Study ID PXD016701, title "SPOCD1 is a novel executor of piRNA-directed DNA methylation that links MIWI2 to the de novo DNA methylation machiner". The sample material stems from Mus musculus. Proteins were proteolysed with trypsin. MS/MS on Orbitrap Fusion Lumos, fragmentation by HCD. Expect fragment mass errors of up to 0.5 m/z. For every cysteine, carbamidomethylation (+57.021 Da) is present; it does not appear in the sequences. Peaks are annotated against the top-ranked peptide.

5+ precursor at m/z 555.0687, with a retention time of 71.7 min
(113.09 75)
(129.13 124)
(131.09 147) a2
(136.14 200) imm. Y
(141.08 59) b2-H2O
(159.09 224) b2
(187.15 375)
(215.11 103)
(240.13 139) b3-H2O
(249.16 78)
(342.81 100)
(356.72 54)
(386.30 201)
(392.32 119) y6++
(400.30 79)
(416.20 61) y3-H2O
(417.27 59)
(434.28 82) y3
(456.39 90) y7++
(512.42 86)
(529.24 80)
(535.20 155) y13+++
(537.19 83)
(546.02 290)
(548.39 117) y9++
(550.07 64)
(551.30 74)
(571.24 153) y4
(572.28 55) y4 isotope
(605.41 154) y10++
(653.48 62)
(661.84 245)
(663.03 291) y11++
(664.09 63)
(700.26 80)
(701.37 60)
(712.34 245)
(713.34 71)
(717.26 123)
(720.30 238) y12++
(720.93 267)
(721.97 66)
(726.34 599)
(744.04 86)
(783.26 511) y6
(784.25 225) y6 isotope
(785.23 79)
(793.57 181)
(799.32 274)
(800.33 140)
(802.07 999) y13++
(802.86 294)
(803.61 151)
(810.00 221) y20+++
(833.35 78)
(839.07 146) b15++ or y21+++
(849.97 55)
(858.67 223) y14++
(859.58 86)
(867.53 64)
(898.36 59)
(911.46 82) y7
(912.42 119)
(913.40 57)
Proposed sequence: GTVSPTHYNVIYDDNALKPDHMQR (almost certain, 99%)
Mods: none; Molecular formula: C120H183N35O39S; Calculated monoisotopic mass: 2770.3133 Da; Mass error: -2.2 ppm; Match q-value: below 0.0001; Source protein: Piwi-like protein 4 (Piwil4, Q8CGT6); Position in protein: 774-797; Organism: Mus musculus; Order not shown by the fragments: G1-T2, V3-S4, P5-V10, A16-L17, P19-D20, M22-R24